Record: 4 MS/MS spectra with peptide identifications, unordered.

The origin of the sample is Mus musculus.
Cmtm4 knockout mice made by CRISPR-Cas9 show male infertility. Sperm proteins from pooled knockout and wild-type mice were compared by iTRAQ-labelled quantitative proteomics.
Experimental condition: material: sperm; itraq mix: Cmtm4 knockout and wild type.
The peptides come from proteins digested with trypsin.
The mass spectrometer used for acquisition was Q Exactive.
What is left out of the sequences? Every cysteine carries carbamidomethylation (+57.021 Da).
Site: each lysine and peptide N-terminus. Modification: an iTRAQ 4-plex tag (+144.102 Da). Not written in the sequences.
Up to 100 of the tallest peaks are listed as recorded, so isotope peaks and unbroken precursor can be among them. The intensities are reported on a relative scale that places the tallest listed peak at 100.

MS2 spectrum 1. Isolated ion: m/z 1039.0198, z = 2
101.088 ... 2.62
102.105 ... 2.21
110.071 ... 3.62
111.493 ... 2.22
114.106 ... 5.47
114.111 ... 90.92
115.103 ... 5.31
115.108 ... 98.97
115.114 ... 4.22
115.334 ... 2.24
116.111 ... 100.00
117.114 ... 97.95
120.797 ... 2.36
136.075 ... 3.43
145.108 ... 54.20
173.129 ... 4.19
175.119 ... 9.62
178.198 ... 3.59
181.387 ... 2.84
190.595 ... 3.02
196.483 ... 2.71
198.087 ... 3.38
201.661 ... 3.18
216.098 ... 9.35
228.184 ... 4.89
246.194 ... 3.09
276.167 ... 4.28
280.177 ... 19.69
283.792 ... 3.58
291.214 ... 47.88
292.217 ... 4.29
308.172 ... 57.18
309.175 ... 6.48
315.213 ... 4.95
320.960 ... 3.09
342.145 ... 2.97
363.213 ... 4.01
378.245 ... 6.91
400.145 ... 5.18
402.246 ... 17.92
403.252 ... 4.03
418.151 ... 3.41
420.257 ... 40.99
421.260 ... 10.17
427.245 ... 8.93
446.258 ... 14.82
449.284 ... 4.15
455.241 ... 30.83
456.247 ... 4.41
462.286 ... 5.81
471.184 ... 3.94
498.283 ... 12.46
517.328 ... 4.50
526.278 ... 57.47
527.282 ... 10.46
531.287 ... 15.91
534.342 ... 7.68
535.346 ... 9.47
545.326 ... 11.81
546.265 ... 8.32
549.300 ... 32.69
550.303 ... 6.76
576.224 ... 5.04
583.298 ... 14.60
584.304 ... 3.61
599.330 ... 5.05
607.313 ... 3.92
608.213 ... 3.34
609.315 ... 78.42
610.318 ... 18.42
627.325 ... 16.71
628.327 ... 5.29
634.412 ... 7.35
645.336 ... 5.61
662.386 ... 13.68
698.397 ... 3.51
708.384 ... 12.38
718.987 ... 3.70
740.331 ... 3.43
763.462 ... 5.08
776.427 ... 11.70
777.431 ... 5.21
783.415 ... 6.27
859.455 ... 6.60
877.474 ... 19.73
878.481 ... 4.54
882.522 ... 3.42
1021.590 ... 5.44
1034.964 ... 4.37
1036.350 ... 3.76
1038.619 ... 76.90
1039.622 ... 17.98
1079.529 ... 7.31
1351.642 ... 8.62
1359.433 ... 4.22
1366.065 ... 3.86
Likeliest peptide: YFATVGGSASDTNIEEK
Confidence in the match: 99%
Chemical formula: C85[13C]6H141N21[15N]2O32
Calculated mass: 2076.0255 Da
Taxon: Mus musculus
Ion assignments:
m/z 291.214: y1
m/z 420.257: y2
m/z 549.300: y3
m/z 662.386: y4
m/z 776.427: y5
m/z 877.474: y6
m/z 1079.529: y8
m/z 1351.642: y12
m/z 308.172: b1
m/z 455.241: b2
m/z 526.278: b3
m/z 627.325: b4
m/z 783.415: b6
m/z 402.246: y2-H2O
m/z 531.287: y3-H2O
m/z 859.455: y6-H2O
m/z 609.315: b4-H2O
m/z 708.384: b5-H2O
m/z 280.177: a1
m/z 427.245: a2
m/z 498.283: a3
m/z 599.330: a4
m/z 198.087: int. TN-H2O
m/z 216.098: int. TN
m/z 136.075: imm. Y
m/z 145.108: cleaved tag
m/z 114.106: tag reporter
m/z 114.111: tag reporter
m/z 115.103: tag reporter
m/z 115.108: tag reporter
m/z 115.114: tag reporter
m/z 116.111: tag reporter
m/z 117.114: tag reporter
m/z 292.217: y1 M+1
m/z 309.175: b1 M+1
m/z 403.252: y2-H2O M+1
m/z 421.260: y2 M+1
m/z 456.247: b2 M+1
m/z 527.282: b3 M+1
m/z 550.303: y3 M+1
m/z 610.318: b4-H2O M+1
m/z 628.327: b4 M+1
m/z 777.431: y5 M+1
m/z 878.481: y6 M+1

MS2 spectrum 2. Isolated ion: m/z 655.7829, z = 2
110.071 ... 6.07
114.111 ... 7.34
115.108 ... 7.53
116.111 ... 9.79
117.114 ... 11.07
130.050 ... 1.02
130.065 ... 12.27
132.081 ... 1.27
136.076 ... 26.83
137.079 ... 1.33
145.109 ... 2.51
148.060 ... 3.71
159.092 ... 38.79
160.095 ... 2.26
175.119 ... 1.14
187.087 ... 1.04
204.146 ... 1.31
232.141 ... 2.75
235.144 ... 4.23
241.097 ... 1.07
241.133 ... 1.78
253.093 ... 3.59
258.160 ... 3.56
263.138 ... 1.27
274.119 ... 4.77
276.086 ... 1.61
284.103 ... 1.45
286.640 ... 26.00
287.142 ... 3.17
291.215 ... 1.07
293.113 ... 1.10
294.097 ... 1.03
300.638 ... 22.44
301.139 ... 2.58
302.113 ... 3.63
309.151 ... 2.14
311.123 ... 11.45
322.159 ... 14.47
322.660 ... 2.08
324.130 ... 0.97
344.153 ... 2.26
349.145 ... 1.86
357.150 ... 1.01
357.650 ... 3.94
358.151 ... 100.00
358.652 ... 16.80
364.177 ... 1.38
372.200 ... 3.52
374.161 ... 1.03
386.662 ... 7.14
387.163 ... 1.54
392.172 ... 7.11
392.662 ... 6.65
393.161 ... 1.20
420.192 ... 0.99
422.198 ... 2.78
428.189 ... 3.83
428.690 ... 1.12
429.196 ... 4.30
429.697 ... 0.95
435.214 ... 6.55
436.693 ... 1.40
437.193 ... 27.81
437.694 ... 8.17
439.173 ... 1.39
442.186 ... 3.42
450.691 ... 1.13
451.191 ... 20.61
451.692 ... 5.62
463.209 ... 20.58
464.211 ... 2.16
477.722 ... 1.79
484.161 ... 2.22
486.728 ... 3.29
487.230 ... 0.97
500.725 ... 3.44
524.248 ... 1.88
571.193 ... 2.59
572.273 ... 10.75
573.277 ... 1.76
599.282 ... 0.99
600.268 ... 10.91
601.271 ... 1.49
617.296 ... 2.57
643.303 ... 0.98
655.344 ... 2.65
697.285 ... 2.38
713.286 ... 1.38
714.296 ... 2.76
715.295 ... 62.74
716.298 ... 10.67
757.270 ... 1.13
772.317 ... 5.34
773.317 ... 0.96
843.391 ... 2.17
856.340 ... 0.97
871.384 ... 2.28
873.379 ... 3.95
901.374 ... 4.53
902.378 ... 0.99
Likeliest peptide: SCAHDWVYE
Confidence in the match: 99%
Chemical formula: C55[13C]3H79N14[15N]O18S
Calculated mass: 1309.5519 Da
Ion assignments:
m/z 148.060: y1
m/z 311.123: y2
m/z 232.141: b1
m/z 392.172: b2
m/z 463.209: b3
m/z 600.268: b4
m/z 300.638: b4++
m/z 715.295: b5
m/z 358.151: b5++
m/z 901.374: b6
m/z 451.191: b6++
m/z 500.725: b7++
m/z 130.050: y1-H2O
m/z 293.113: y2-H2O
m/z 374.161: b2-H2O
m/z 697.285: b5-H2O
m/z 349.145: b5-H2O++
m/z 442.186: b6-H2O++
m/z 204.146: a1
m/z 364.177: a2
m/z 435.214: a3
m/z 572.273: a4
m/z 873.379: a6
m/z 235.144: int. VY-CO
m/z 253.093: int. HD
m/z 263.138: int. VY
m/z 274.119: int. DW-CO
m/z 302.113: int. DW
m/z 324.130: int. AHD
m/z 439.173: int. HDW
m/z 484.161: int. CAHD
m/z 110.071: imm. H
m/z 136.076: imm. Y
m/z 159.092: imm. W
m/z 145.109: cleaved tag
m/z 114.111: tag reporter
m/z 115.108: tag reporter
m/z 116.111: tag reporter
m/z 117.114: tag reporter
m/z 137.079: imm. Y M+1
m/z 160.095: imm. W M+1
m/z 301.139: b4++ M+1
m/z 358.652: b5++ M+1
m/z 451.692: b6++ M+1
m/z 464.211: b3 M+1
m/z 573.277: a4 M+1
m/z 601.271: b4 M+1
m/z 716.298: b5 M+1
m/z 902.378: b6 M+1

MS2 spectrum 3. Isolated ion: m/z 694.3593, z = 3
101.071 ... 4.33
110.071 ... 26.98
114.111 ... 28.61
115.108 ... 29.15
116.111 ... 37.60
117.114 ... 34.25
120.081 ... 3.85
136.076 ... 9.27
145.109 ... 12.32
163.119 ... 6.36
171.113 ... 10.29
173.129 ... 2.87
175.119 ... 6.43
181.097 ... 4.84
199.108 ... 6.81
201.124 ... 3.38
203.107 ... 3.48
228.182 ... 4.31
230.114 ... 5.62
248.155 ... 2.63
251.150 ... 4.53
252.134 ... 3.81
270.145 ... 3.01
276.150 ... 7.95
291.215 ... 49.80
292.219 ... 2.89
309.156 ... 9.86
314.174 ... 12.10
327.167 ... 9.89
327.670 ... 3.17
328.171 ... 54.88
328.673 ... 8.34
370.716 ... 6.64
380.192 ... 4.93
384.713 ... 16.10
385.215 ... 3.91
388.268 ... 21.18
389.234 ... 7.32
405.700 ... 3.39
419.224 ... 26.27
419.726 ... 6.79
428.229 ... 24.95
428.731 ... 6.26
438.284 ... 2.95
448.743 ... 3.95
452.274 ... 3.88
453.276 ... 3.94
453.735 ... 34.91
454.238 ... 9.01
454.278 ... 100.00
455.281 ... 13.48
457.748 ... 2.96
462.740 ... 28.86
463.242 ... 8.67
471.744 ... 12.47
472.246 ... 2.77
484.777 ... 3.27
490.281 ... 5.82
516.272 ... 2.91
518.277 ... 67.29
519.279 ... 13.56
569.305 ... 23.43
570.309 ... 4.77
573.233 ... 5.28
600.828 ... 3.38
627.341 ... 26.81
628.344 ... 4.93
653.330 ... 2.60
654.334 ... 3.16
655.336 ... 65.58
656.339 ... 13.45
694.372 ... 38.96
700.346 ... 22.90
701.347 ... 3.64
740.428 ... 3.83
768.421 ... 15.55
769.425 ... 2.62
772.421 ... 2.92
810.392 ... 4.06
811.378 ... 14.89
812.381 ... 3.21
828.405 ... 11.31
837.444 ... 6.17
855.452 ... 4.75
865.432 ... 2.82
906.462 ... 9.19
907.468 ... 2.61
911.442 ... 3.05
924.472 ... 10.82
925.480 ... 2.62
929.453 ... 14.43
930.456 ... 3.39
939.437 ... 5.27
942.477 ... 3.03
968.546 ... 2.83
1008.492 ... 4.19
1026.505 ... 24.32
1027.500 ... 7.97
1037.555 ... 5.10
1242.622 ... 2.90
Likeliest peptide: MLEHLSSLPTQMDYK
Confidence in the match: 99%
Chemical formula: C86[13C]6H149N21[15N]2O27S2
Calculated mass: 2080.0577 Da
Taxon: Mus musculus
Ion assignments:
m/z 291.215: y1
m/z 454.278: y2
m/z 569.305: y3
m/z 700.346: y4
m/z 828.405: y5
m/z 929.453: y6
m/z 1026.505: y7
m/z 276.150: b1
m/z 389.234: b2
m/z 518.277: b3
m/z 655.336: b4
m/z 328.171: b4++
m/z 768.421: b5
m/z 384.713: b5++
m/z 855.452: b6
m/z 428.229: b6++
m/z 942.477: b7
m/z 471.744: b7++
m/z 627.341: b10++
m/z 810.392: y5-H2O
m/z 811.378: y5-NH3
m/z 405.700: y5-H2O++
m/z 911.442: y6-H2O
m/z 1008.492: y7-H2O
m/z 837.444: b6-H2O
m/z 419.224: b6-H2O++
m/z 924.472: b7-H2O
m/z 462.740: b7-H2O++
m/z 1037.555: b8-H2O
m/z 248.155: a1
m/z 490.281: a3
m/z 740.428: a5
m/z 171.113: int. PT-CO
m/z 173.129: int. LS-CO
m/z 181.097: int. PT-H2O
m/z 199.108: int. PT
m/z 201.124: int. LS
m/z 230.114: int. TQ
m/z 251.150: int. HL
m/z 309.156: int. PTQ-H2O
m/z 327.167: int. PTQ
m/z 380.192: int. LEH
m/z 573.233: int. PTQMD
m/z 101.071: imm. Q
m/z 110.071: imm. H
m/z 136.076: imm. Y
m/z 145.109: cleaved tag
m/z 114.111: tag reporter
m/z 115.108: tag reporter
m/z 116.111: tag reporter
m/z 117.114: tag reporter
m/z 292.219: y1 M+1
m/z 328.673: b4++ M+1
m/z 385.215: b5++ M+1
m/z 419.726: b6-H2O++ M+1
m/z 428.731: b6++ M+1
m/z 455.281: y2 M+1
m/z 463.242: b7-H2O++ M+1
m/z 472.246: b7++ M+1
m/z 519.279: b3 M+1
m/z 570.309: y3 M+1
m/z 656.339: b4 M+1
m/z 701.347: y4 M+1
m/z 769.425: b5 M+1
m/z 812.381: y5-NH3 M+1
m/z 925.480: b7-H2O M+1
m/z 930.456: y6 M+1
m/z 1027.500: y7 M+1

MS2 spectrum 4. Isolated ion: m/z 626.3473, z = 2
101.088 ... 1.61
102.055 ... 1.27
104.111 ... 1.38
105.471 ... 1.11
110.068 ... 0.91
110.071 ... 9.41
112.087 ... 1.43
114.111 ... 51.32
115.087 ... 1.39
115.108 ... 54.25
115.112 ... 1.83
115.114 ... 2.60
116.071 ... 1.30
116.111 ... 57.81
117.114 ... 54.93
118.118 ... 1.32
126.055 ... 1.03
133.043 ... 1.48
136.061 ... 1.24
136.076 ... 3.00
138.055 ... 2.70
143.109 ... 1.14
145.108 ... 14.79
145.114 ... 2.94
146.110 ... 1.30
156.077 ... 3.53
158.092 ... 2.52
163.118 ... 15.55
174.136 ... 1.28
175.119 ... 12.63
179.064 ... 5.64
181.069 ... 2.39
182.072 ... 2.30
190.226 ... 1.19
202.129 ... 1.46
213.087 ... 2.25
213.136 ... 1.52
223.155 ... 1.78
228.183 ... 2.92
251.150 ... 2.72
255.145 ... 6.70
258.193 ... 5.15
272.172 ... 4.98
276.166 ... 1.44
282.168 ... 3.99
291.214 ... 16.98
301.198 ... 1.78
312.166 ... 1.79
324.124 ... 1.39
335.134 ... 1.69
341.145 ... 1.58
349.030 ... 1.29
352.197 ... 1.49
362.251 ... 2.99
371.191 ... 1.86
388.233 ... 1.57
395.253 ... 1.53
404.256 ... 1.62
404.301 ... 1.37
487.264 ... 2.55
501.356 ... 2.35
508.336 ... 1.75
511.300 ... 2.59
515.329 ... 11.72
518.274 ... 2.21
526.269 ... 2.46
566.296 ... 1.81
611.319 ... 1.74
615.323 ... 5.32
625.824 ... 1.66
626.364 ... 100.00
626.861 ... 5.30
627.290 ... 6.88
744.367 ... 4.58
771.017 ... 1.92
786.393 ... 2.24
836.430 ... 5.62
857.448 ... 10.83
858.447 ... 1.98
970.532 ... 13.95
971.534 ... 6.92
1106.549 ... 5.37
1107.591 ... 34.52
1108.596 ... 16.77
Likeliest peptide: HLLEQTNPR
Confidence in the match: 99%
Chemical formula: C51[13C]3H90N17[15N]O16
Calculated mass: 1250.6853 Da
Taxon: Mus musculus
Ion assignments:
m/z 175.119: y1
m/z 272.172: y2
m/z 487.264: y4
m/z 615.323: y5
m/z 744.367: y6
m/z 857.448: y7
m/z 970.532: y8
m/z 282.168: b1
m/z 395.253: b2
m/z 508.336: b3
m/z 158.092: y1-NH3
m/z 255.145: y2-NH3
m/z 371.191: int. LEQ
m/z 102.055: imm. E
m/z 110.071: imm. H
m/z 112.087: imm. R-NH3
m/z 145.108: cleaved tag
m/z 114.111: tag reporter
m/z 115.108: tag reporter
m/z 115.112: tag reporter
m/z 115.114: tag reporter
m/z 116.111: tag reporter
m/z 117.114: tag reporter
m/z 118.118: tag reporter M+1
m/z 146.110: cleaved tag M+1
m/z 858.447: y7 M+1
m/z 971.534: y8 M+1